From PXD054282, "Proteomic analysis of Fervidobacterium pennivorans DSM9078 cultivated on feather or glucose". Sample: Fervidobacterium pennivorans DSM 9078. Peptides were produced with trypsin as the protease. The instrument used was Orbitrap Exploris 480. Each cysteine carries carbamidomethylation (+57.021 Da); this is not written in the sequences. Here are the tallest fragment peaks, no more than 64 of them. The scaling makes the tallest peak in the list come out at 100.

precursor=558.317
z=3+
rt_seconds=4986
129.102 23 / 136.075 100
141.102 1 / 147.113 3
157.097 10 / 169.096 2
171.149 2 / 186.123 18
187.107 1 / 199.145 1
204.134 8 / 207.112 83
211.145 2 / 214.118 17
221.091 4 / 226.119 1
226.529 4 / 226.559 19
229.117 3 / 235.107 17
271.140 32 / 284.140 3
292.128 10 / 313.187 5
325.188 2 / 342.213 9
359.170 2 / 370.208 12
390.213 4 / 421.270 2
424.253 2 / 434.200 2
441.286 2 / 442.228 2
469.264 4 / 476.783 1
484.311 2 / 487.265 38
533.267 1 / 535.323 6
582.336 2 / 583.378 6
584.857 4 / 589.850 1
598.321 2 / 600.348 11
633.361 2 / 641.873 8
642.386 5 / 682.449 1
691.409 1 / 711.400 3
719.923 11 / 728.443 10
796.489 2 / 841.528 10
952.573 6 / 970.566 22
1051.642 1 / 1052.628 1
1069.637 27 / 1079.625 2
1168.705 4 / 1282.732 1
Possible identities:
#1 AYGVNVVEIKLPWGK (confident, 99%)
Modifications: none
Molecular formula: C80H125N19O20
Backbone bonds with an ion: 13 of 14
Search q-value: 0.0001
Protein match: Serine-pyruvate aminotransferase/archaeal aspartate aminotransferase (Ferpe_0342, H9UAE0)
Residues: 99-113
Organism: Fervidobacterium pennivorans
Precursor neutral mass: 1671.929 Da
Order not fixed by the main ion series: A1-Y2
Ion assignments:
129.10 y1-18
136.08 imm(Y)
147.11 y1
157.10 GV internal
171.15 VV-28 internal
186.12 y2-18
187.11 y2-17
199.15 VV internal
204.13 y2
207.11 a2
211.15 LP internal
214.12 VN internal
221.09 YG internal
229.12 VE internal
235.11 b2
271.14 GVN internal
284.14 PW internal
292.13 b3
313.19 VNV internal
370.21 GVNV internal
390.21 y3
421.27 y7(2+)
434.20 YGVN internal
442.23 NVVE internal
476.78 y8-18(2+)
484.31 EIKL internal
487.27 y4
535.32 y9(2+)
584.86 y10(2+)
600.35 y5
633.36 b12-18(2+)
641.87 y11(2+)
691.41 y12(2+)
711.40 y13-17(2+)
719.92 y13(2+)
728.44 y6
841.53 y7
970.57 y8
1069.64 y9
1168.71 y10
1282.73 y11